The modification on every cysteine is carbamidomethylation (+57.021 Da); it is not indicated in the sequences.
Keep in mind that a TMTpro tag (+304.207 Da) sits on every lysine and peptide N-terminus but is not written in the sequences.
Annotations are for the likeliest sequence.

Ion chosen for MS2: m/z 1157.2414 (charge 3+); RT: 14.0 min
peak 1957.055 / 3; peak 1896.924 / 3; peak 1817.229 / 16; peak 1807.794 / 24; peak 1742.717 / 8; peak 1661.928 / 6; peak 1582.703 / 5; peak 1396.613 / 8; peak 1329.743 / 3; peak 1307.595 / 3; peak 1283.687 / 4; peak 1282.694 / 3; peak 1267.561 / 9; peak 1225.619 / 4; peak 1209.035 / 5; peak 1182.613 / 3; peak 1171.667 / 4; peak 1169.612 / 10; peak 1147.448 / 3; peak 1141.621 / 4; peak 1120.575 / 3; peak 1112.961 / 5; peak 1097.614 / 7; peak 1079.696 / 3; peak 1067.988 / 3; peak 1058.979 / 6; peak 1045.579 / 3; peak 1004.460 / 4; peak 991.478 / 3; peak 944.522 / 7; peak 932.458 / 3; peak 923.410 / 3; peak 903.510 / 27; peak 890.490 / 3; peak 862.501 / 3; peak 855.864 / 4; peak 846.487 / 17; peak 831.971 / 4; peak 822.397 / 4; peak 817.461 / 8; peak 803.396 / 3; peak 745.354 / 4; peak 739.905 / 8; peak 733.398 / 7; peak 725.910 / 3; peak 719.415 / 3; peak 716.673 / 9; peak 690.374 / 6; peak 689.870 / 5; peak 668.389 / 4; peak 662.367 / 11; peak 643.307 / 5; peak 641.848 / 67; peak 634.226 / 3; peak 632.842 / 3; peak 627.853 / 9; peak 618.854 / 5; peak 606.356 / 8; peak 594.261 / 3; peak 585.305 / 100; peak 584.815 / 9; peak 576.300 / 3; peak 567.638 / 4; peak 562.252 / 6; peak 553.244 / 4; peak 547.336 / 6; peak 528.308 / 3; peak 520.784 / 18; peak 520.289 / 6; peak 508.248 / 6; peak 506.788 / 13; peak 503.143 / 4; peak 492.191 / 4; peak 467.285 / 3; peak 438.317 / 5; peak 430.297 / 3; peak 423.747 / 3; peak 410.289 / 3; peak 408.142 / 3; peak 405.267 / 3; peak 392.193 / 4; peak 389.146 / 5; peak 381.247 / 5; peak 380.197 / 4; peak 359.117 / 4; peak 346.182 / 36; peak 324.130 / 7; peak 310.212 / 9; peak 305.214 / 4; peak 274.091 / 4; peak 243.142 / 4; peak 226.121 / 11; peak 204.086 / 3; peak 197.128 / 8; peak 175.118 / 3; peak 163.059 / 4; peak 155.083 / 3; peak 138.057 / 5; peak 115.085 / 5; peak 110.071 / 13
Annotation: 175.118 is y(1), 346.182 is y(3), 562.252 is y(5), 803.396 is y(7), 932.458 is y(8), 1267.561 is y(11), 1396.613 is y(12), 1582.703 is y(13), 855.864 is y(14)^2, 1807.794 is y(15), 547.336 is b(2), 662.367 is b(3), 733.398 is b(4), 846.487 is b(5), 903.510 is b(6), 520.784 is b(7)^2, 1169.612 is b(8), 585.305 is b(8)^2, 1282.694 is b(9), 641.848 is b(9)^2, 690.374 is b(10)^2, 739.905 is b(11)^2, 831.971 is b(13)^2, 944.522 is b(15)^2, 576.300 is b(8)-18^2, 632.842 is b(9)-18^2, 197.128 is internal-PV, 310.212 is internal-LPV, 324.130 is internal-GHE, 381.247 is internal-PVLA, 606.356 is internal-PVLAPQ, 110.071 is immonium H, 305.214 is whole tag, 1283.687 is b(9) 13C
Assignment: ELDALGHELPVLAPQWEGYDELQTDGNR
Confidence: 99%
Also possible: -
Modified residues: only the fixed ones
Monoisotopic mass: 3468.7122 Da
Explained intensity: 60%
Source protein: BH3-interacting domain death agonist (BID, P55957)
Species: Homo sapiens
Precursor neutral mass: 3468.702 Da
Residues the ladder does not order: E1-L2, L12-A13, G18-D20, L22-Q23, T24-D25, G26-N27

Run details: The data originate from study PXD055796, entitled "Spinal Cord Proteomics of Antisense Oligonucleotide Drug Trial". The sample under study is from Homo sapiens. Recorded for this sample: run type: fraction series; material: spinal cord tissue; extract: high-pH reversed-phase peptide fraction; fraction: 62. The peptides result from digestion with trypsin. Acquisition details: instrument Orbitrap Astral, fragmentation HCD.